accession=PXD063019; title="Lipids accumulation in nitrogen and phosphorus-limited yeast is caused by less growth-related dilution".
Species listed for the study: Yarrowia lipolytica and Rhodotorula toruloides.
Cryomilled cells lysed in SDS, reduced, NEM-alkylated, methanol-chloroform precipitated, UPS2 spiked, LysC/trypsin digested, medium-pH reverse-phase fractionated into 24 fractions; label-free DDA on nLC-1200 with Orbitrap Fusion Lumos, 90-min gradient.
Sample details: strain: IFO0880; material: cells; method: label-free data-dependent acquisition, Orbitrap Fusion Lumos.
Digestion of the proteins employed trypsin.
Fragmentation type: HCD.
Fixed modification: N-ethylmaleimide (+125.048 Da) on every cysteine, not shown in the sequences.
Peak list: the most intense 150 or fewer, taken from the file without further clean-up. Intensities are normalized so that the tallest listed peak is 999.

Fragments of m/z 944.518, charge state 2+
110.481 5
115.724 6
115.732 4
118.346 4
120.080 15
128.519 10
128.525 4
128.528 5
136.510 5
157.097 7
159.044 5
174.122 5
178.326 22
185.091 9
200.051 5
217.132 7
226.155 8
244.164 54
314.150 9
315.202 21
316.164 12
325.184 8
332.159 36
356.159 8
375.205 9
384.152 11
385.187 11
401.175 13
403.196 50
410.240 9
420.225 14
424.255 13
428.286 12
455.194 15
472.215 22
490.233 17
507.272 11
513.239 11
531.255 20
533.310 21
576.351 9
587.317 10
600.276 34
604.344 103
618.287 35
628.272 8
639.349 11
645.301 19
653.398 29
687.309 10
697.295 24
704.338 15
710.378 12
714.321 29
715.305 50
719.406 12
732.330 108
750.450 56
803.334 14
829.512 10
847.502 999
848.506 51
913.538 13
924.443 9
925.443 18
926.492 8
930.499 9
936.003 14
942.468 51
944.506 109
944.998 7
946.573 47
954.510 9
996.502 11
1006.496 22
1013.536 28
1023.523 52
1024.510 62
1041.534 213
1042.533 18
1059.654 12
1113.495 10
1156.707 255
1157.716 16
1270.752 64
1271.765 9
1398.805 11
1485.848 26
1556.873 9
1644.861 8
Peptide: SPFASQNPLVPPPQLAPK, 99%
Molecular formula: C88H138N22O24 | Theoretical neutral mass: 1887.0254 Da | Backbone bonds with an ion: 14 of 17 | Protein: Mitochondrial zinc maintenance protein 1, mitochondrial (FGENESH: predicted gene_7.253, A0A0K3CHC4) | Protein positions: 58-75 | Organism: Rhodotorula toruloides | Measured neutral mass: 1887.021 Da | Residues whose order the peaks leave open: S1-P2, P13-Q14, P17-K18
Interpreted peaks: y2 at 244.164, y3 at 315.202, y4 at 428.286, y6 at 653.398, y7 at 750.450, y8 at 847.502, y9 at 946.573, y10 at 1059.654, y11 at 1156.707, y12 at 1270.752, y13 at 1398.805, y14 at 1485.848, y15 at 1556.873, b2 at 185.091, b3 at 332.159, b4 at 403.196, b5 at 490.233, b6 at 618.287, b7 at 732.330, b9 at 942.468, b10 at 1041.534, b16 at 1644.861, y2-H2O at 226.155, b3-H2O at 314.150, b4-H2O at 385.187, b5-H2O at 472.215, b6-H2O at 600.276, b7-H2O at 714.321, b7-NH3 at 715.305, b9-NH3 at 925.443, b10-H2O at 1023.523, b10-NH3 at 1024.510, a2 at 157.097, a4 at 375.205, a7 at 704.338, a10 at 1013.536, precursor-NH3^2 at 936.003, int PFA at 316.164, int NPL at 325.184, int ASQN at 401.175, int PQLA at 410.240, int PPPQ at 420.225, int NPLV at 424.255, int PFASQ at 531.255, int PPPQL at 533.310, int PPPQLA at 604.344, int PFASQN at 645.301, immonium F at 120.080, y8 iso1 at 848.506, b10 iso1 at 1042.533, y11 iso1 at 1157.716, y12 iso1 at 1271.765